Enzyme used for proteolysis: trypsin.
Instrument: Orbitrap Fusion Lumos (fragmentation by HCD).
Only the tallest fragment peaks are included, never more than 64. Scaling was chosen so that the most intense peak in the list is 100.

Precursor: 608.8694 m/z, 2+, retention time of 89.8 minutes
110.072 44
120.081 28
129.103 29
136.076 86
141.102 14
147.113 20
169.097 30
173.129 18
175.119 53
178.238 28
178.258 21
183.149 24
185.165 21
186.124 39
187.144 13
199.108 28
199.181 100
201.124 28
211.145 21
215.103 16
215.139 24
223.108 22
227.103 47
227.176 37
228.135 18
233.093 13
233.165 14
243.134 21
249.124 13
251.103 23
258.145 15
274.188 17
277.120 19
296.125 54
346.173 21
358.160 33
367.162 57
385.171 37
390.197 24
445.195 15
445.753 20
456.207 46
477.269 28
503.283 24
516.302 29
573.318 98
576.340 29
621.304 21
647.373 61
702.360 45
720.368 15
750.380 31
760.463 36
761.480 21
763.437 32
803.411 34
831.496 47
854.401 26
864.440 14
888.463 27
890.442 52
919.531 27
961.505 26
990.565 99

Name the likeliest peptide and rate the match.
- LIAGVFLLDQK - confident

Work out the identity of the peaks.
199.181,a2
990.565,y9
227.176,b2
763.437,y6
129.103,y1-H2O
120.081,F immonium
919.531,y8
503.283,y4
390.197,y3
147.113,y1
258.145,y2-NH3